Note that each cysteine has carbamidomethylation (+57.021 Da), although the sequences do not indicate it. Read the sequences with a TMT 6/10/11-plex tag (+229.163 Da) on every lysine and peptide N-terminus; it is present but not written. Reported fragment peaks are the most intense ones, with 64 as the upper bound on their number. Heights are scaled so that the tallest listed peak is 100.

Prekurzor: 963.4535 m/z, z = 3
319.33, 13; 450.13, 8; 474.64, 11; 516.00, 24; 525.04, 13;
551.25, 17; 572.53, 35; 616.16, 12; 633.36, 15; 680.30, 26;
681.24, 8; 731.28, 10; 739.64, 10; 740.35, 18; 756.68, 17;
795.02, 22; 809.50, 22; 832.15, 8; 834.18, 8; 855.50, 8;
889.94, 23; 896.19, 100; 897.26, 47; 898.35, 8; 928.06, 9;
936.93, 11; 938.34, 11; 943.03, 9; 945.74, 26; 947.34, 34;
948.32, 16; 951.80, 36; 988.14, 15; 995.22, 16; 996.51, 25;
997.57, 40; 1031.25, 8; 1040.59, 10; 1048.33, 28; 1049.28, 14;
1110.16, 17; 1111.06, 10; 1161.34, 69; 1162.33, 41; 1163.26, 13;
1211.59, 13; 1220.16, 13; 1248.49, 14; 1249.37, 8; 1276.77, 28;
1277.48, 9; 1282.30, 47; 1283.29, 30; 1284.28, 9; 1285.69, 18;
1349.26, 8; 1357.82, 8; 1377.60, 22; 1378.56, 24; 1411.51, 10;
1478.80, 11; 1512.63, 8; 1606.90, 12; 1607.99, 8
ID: FQGASNLTLSETQN[+0.9840]GDVSEETMGSR (75%); else FQGASN[+0.9840]LTLSETQNGDVSEETMGSR (10%); else something unlisted (15%)
Neutral mass: 2887.339 Da
Peak annotations for the leading candidate: 450.13: y4, 551.25: y5, 680.30: y6, 896.19: y8, 995.22: y9, 1110.16: y10, 1282.30: y12, 756.68: y14^2+, 834.18: b6, 1048.33: b8, 1161.34: b9, 1248.49: b10, 1377.60: b11, 1478.80: b12, 739.64: b12^2+, 889.94: b15^2+, 1040.59: b18^2+, 1220.16: b21^2+, 1285.69: b22^2+, 1357.82: b24^2+, 616.16: b4-NH3, 795.02: b13-H2O^2+, 938.34: b16-H2O^2+, 633.36: b4 or y12-NH3^2+, 947.34: b7 or b16^2+, 681.24: y6 iso1, 897.26: y8 iso1, 1049.28: b8 iso1, 1111.06: y10 iso1, 1162.33: b9 iso1, 1249.37: b10 iso1, 1283.29: y12 iso1

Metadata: The sample was taken from Homo sapiens. The sample: run type: fraction series; material: hiPSC-derived pancreatic endocrine cells and adult pancreatic islets (mixed in TMT pool); extract: basic pH reversed-phase peptide fraction. enzyme=trypsin. Fragmentation: CID; instrument: Orbitrap Fusion. Low-resolution MS/MS; allow 0.5 m/z on fragment masses.